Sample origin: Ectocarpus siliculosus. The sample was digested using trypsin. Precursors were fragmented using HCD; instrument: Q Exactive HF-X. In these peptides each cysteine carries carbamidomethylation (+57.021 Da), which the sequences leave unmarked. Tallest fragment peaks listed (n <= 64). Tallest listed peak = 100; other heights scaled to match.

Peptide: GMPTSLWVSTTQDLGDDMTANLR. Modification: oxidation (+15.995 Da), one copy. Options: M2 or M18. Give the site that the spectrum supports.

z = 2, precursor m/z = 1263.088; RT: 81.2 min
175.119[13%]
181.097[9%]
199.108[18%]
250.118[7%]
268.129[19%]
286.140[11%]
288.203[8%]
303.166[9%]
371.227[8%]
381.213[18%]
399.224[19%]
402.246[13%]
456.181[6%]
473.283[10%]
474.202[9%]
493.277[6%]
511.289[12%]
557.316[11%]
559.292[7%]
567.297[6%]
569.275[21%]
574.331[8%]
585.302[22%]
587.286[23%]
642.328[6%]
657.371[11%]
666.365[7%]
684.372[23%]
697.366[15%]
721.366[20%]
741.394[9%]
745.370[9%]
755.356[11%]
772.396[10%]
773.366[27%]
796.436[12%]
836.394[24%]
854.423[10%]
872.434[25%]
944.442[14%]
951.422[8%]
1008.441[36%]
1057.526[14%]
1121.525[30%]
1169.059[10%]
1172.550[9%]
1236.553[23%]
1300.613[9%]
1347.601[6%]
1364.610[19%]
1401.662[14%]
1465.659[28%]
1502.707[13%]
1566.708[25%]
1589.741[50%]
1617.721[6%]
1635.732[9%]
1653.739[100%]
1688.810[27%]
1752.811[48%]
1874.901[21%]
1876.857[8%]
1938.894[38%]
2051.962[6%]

Take y15 at 1653.739, y16 at 1752.811 and y17 at 1938.894: this evidence fits M18 and not M2. M18 is the site: GMPTSLWVSTTQDLGDDM(+15.99)TANLR.

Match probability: 99%
Labelled peaks:
175.119 y1
181.097 int PT-18
199.108 int PT
268.129 int PTS-18
286.140 int PTS
288.203 y2
399.224 int PTSL
402.246 y3
473.283 y4
474.202 b5
559.292 a6
569.275 b6-18
574.331 y5
585.302 int PTSLW
587.286 b6
657.371 y6-64
684.372 int PTSLWV
721.366 y6
745.370 a7
755.356 b7-18
772.396 y7-64
773.366 b7
836.394 y7
854.423 b8-18
872.434 b8
944.442 y9-64
951.422 y8
1008.441 y9
1057.526 y10-64
1121.525 y10
1169.059 y21(2+)
1172.550 y11-64
1236.553 y11
1300.613 y12-64
1364.610 y12
1401.662 y13-64
1465.659 y13
1502.707 y14-64
1566.708 y14
1589.741 y15-64
1635.732 y15-18
1653.739 y15
1688.810 y16-64
1752.811 y16
1938.894 y17
2051.962 y18